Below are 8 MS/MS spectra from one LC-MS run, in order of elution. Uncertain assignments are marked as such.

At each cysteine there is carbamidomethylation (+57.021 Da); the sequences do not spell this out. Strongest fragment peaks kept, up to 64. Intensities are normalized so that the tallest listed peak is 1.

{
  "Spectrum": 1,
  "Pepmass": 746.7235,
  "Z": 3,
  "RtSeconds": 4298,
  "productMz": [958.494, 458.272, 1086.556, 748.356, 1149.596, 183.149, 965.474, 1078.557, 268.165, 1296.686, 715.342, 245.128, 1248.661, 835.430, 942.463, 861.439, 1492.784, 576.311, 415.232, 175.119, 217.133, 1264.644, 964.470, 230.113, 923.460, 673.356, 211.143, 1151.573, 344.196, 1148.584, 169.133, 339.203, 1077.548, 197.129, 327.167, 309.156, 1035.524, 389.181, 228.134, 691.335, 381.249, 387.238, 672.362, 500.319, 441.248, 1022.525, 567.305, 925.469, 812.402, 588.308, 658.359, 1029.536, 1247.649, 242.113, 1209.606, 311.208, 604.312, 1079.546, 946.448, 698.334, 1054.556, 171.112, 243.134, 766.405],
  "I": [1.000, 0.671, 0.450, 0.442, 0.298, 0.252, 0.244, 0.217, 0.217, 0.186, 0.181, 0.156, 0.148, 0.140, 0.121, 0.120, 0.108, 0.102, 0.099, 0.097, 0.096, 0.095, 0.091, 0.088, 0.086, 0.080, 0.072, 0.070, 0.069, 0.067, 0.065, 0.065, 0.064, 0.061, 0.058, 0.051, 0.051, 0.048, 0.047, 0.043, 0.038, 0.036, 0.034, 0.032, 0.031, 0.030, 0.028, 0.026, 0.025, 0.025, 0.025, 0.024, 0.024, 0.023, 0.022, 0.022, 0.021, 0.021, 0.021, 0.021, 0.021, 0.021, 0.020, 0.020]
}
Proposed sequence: GGLPGSFPTQPIGAPIGDNSSLR, probability 0.90
Share of listed intensity explained: 43%
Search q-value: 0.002
Neutral mass: 2237.149 Da
Fragment assignments: 175.119 y1, 576.311 y5, 691.335 y6, 748.356 y7, 861.439 y8, 958.494 y9, 1029.536 y10, 1086.556 y11, 1296.686 y13, 228.134 b3, 942.463 b10, 1209.606 b13, 242.113 internal PGS, 268.165 internal GLP, 309.156 internal PTQ-H2O, 327.167 internal PTQ, 339.203 internal QPI, 389.181 internal PGSF

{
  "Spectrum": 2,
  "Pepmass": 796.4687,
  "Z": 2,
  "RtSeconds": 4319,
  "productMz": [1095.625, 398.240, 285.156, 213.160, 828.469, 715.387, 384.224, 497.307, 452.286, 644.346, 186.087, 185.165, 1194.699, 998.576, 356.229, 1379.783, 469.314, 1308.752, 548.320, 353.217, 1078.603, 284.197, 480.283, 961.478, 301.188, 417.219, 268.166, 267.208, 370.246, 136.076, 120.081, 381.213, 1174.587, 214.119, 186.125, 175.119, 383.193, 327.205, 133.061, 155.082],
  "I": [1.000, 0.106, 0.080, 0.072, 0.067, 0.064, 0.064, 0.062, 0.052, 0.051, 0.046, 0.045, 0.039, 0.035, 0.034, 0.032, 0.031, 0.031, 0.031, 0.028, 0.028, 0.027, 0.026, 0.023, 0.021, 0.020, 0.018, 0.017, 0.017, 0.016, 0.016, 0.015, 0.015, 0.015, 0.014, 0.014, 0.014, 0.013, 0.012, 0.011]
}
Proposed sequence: IVANVPGLLAGAVAGNR, probability 0.99
Share of listed intensity explained: 91%
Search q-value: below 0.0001
Neutral mass: 1590.923 Da
Fragment assignments: 175.119 y1, 417.219 y4, 644.346 y7, 715.387 y8, 828.469 y9, 998.576 y11, 1095.625 y12, 548.320 y12++, 1194.699 y13, 1308.752 y14, 1379.783 y15, 213.160 b2, 284.197 b3, 398.240 b4, 497.307 b5, 1078.603 y12-NH3, 381.213 b4-NH3, 480.283 b5-NH3, 185.165 a2, 370.246 a4, 469.314 a5, 155.082 internal PG, 186.087 internal AN, 186.125 internal NV-CO, 214.119 internal NV, 268.166 internal PGL, 285.156 internal VAN, 384.224 internal VANV, 452.286 internal PGLLA

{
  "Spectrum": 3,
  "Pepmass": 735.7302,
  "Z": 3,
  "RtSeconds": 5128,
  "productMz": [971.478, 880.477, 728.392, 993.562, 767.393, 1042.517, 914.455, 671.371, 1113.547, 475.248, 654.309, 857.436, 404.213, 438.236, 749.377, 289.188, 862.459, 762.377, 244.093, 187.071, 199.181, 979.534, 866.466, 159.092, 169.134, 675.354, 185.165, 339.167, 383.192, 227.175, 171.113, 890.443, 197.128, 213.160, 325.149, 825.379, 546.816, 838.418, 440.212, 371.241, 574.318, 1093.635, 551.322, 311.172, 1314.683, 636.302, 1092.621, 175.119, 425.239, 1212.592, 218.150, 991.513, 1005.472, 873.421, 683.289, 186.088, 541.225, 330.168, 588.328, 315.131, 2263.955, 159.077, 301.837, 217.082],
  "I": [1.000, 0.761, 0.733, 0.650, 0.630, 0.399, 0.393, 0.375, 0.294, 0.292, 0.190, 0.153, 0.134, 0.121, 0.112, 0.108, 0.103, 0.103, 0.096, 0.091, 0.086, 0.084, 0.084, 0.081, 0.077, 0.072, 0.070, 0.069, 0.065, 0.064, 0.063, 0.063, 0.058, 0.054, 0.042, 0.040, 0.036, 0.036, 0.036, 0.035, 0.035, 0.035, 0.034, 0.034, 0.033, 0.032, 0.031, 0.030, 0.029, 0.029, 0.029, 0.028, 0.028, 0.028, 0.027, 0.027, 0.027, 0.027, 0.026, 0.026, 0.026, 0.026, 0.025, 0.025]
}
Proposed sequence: IID(-h2o)GAVSELLVAAGGEGPVADAAK, probability 0.70; else IIDGAVS(-h2o)ELLVAAGGEGPVADAAK, probability 0.10; else IIDGAVSE(-h2o)LLVAAGGEGPVADAAK, probability 0.05
Neutral mass: 2204.169 Da
Fragment assignments, taking the likeliest candidate: 218.150 y2, 289.188 y3, 404.213 y4, 475.248 y5, 574.318 y6, 671.371 y7, 728.392 y8, 857.436 y9, 914.455 y10, 971.478 y11, 1042.517 y12, 1113.547 y13, 227.175 b2, 551.322 b6, 767.393 b8, 880.477 b9, 993.562 b10, 1092.621 b11, 749.377 b8-H2O, 862.459 b9-H2O, 199.181 a2, 159.077 internal GE-CO, 169.134 internal PV-CO, 171.113 internal AV, 185.165 internal LV-CO, 186.088 internal AGG, 187.071 internal GE, 197.128 internal PV, 213.160 internal LV, 217.082 internal SE, 244.093 internal GGE, 315.131 internal AGGE, 325.149 internal D(-h2o)GAV, 330.168 internal SEL, 339.167 internal ID(-h2o)GA, 383.192 internal EGPV

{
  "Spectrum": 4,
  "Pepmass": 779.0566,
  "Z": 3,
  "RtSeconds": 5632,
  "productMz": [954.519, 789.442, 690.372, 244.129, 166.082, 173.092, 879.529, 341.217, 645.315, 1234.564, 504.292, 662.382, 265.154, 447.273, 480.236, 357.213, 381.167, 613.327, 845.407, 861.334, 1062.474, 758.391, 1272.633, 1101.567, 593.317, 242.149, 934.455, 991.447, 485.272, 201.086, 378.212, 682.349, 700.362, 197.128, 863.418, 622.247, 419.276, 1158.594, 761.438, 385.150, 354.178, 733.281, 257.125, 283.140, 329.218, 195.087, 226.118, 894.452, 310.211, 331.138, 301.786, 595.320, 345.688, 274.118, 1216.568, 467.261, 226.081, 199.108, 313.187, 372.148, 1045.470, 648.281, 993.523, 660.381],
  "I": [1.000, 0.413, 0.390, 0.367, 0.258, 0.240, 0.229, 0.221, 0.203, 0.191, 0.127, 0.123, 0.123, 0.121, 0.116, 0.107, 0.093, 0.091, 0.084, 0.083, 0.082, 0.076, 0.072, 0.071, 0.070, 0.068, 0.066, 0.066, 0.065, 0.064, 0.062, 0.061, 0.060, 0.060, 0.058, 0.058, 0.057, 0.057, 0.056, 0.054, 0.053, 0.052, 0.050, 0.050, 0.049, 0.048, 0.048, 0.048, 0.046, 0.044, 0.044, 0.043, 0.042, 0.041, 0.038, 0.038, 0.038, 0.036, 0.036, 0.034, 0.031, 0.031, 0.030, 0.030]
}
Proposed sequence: TAALQQSYAENGFPVIHGWVF, probability 0.99
Share of listed intensity explained: 65%
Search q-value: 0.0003
Neutral mass: 2334.148 Da
Fragment assignments: 265.154 y2, 645.315 y5, 758.391 y6, 954.519 y8, 1101.567 y9, 1158.594 y10, 1272.633 y11, 173.092 b2, 244.129 b3, 357.213 b4, 485.272 b5, 613.327 b6, 700.362 b7, 863.418 b8, 934.455 b9, 1234.564 b12, 226.118 b3-H2O, 467.261 b5-H2O, 595.320 b6-H2O, 682.349 b7-H2O, 845.407 b8-H2O, 1216.568 b12-H2O, 329.218 a4, 195.087 internal HG, 197.128 internal PV, 201.086 internal AE, 242.149 internal LQ, 257.125 internal QQ, 310.211 internal PVI, 313.187 internal ALQ, 372.148 internal AENG, 381.167 internal HGW, 447.273 internal PVIH, 480.236 internal HGWV, 504.292 internal PVIHG, 690.372 internal PVIHGW

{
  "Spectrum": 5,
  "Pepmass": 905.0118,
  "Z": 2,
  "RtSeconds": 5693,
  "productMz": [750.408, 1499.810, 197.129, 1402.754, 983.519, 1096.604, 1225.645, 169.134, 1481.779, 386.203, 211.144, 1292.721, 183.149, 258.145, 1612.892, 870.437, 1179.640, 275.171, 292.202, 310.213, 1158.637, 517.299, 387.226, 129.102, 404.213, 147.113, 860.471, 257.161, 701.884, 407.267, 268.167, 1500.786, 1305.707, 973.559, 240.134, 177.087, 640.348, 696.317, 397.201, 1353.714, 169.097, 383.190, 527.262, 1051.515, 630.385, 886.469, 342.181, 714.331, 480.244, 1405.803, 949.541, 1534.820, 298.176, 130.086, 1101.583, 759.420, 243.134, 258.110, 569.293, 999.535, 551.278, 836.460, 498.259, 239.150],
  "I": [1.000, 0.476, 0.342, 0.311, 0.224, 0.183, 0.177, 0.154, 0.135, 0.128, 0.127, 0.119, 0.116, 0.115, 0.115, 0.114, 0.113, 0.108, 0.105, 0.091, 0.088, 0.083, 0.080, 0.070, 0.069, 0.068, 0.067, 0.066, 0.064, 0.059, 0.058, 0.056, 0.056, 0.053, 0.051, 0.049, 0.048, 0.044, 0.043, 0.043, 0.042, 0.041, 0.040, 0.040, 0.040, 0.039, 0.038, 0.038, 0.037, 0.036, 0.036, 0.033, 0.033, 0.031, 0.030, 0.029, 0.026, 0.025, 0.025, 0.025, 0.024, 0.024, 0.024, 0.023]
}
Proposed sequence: VPLPPFGQLTEIIEQK, probability 0.99
Share of listed intensity explained: 73%
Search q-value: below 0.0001
Neutral mass: 1808.009 Da
Fragment assignments: 147.113 y1, 275.171 y2, 404.213 y3, 517.299 y4, 630.385 y5, 759.420 y6, 860.471 y7, 973.559 y8, 1158.637 y10, 1305.707 y11, 1402.754 y12, 701.884 y12++, 1499.810 y13, 750.408 y13++, 1612.892 y14, 197.129 b2, 310.213 b3, 407.267 b4, 836.460 b8, 949.541 b9, 1179.640 b11, 1292.721 b12, 1405.803 b13, 129.102 y1-H2O, 130.086 y1-NH3, 257.161 y2-H2O, 258.145 y2-NH3, 386.203 y3-H2O, 292.202 b3-H2O, 169.134 a2, 183.149 internal PL-CO, 211.144 internal PL, 243.134 internal EI, 258.110 internal EQ, 342.181 internal PPF, 527.262 internal PPFGQ, 640.348 internal PPFGQL

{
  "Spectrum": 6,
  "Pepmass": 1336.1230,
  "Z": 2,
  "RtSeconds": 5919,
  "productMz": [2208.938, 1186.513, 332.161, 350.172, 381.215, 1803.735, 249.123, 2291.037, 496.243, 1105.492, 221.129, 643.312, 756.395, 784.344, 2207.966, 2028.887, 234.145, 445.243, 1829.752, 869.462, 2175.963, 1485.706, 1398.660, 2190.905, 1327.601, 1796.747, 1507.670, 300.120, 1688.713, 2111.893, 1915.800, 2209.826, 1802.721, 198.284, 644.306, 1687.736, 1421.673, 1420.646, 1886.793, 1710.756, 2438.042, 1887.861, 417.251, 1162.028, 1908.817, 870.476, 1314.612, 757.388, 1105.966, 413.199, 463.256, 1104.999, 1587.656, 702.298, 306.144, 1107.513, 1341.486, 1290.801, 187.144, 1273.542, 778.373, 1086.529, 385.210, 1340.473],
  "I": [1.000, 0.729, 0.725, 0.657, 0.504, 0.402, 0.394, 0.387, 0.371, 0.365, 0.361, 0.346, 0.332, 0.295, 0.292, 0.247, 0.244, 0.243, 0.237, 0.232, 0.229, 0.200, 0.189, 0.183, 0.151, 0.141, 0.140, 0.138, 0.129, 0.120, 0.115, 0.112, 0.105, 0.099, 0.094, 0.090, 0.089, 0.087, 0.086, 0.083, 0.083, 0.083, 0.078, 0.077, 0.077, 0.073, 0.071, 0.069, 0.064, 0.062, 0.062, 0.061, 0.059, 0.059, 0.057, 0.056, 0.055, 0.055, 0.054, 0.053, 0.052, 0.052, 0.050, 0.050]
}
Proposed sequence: TFTLPSDISSDSPSETDILFDFSK with a sodium ion in place of a proton (+21.982 Da); the site is not settled, probability 0.90
Neutral mass: 2670.231 Da
Fragment assignments: 234.145 y2, 381.215 y3, 496.243 y4, 643.312 y5, 756.395 y6, 869.462 y7, 1398.660 y12, 1485.706 y13, 1887.861 y17, 2111.893 y19, 2208.938 y20, 1104.999 y20++, 249.123 b2, 350.172 b3, 463.256 b4, 784.344 b7, 1186.513 b11, 1273.542 b12, 1687.736 b16, 2028.887 b19, 2175.963 b20, 2291.037 b21, 2438.042 b22, 332.161 b3-H2O, 445.243 b4-H2O, 221.129 a2, 1327.601 prec-NH3++, 300.120 internal DSP

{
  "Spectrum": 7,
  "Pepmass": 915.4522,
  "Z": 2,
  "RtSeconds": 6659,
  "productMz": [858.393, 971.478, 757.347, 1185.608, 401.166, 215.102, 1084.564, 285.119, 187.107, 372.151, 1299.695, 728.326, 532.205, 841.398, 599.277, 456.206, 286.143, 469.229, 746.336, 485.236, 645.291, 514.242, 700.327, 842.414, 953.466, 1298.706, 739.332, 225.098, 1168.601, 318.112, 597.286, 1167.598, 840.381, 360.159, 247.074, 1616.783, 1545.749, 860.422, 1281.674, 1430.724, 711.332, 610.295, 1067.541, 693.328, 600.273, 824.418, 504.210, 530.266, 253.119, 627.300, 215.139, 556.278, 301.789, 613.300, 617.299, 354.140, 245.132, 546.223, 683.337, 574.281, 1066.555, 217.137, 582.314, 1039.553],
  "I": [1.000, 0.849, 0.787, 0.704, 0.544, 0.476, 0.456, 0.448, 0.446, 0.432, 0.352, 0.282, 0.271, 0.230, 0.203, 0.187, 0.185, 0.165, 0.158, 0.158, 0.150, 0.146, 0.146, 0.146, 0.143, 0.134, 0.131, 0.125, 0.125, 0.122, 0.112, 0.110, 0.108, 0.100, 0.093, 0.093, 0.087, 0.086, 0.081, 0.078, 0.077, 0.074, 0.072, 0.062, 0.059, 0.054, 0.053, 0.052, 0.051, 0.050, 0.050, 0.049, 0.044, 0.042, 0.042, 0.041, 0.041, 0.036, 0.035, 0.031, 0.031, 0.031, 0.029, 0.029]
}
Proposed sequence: DVADMLTLLTGTNLSHE, probability 0.99
Share of listed intensity explained: 79%
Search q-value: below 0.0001
Neutral mass: 1828.890 Da
Fragment assignments: 285.119 y2, 372.151 y3, 485.236 y4, 599.277 y5, 700.327 y6, 757.347 y7, 858.393 y8, 971.478 y9, 1084.564 y10, 1185.608 y11, 1298.706 y12, 215.102 b2, 286.143 b3, 401.166 b4, 532.205 b5, 645.291 b6, 746.336 b7, 354.140 y3-H2O, 739.332 y7-H2O, 840.381 y8-H2O, 953.466 y9-H2O, 1066.555 y10-H2O, 1067.541 y10-NH3, 1167.598 y11-H2O, 1281.674 y12-NH3, 728.326 b7-H2O, 187.107 a2, 504.210 a5, 617.299 a6, 215.139 internal LT, 217.137 internal ML-CO, 225.098 internal SH, 245.132 internal ML, 247.074 internal DM, 318.112 internal ADM, 360.159 internal DML, 1168.601 y11-H2O iso1

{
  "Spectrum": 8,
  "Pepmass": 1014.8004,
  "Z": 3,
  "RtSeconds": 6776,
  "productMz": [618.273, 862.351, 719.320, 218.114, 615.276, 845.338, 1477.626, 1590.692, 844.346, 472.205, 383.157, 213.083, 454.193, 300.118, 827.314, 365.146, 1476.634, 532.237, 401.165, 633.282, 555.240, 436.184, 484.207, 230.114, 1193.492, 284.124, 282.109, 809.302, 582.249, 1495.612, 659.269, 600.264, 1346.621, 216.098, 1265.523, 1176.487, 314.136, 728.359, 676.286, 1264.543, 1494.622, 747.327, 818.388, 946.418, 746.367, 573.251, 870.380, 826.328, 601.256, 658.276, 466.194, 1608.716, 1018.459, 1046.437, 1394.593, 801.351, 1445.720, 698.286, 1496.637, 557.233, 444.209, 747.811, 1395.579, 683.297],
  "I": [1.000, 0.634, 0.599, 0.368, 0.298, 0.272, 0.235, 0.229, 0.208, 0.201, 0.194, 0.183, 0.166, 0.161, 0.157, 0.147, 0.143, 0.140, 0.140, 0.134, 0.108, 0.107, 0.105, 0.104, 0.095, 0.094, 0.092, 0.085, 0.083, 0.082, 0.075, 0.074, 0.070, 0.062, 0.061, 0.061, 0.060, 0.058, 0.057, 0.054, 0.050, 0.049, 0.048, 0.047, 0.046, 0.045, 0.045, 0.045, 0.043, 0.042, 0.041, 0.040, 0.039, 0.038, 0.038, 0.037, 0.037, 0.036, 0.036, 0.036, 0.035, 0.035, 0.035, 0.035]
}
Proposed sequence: TQGSSNTGEPSFAETIMSALNTVTPDSTAQ, probability 0.90
Share of listed intensity explained: 62%
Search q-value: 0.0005
Neutral mass: 3041.379 Da
Fragment assignments: 218.114 y2, 618.273 y6, 719.320 y7, 818.388 y8, 230.114 b2, 676.286 b7, 862.351 b9, 1046.437 b11, 1193.492 b12, 1264.543 b13, 1494.622 b15, 600.264 y6-H2O, 557.233 b6-H2O, 658.276 b7-H2O, 659.269 b7-NH3, 844.346 b9-H2O, 1176.487 b12-NH3, 1476.634 b15-H2O, 1590.692 b16-NH3, 216.098 internal NT, 282.109 internal PDS-H2O, 284.124 internal GEP, 300.118 internal PDS, 314.136 internal EPS, 401.165 internal TPDS, 472.205 internal PDSTA, 532.237 internal PSFAE, 1477.626 b15-H2O iso1

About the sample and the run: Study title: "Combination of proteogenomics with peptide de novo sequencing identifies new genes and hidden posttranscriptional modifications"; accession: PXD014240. This one is from Sordaria macrospora. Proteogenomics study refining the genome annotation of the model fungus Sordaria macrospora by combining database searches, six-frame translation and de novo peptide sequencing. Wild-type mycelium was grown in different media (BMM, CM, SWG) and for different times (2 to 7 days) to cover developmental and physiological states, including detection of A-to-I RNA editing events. Sample details: strain: R19027 (wild type); genotype: wild type; genome: PRJNA391581; material: mycelium; time: 7 days; medium: BMM liquid medium; method: trypsin digestion, pH 8. The enzyme used for digestion was trypsin.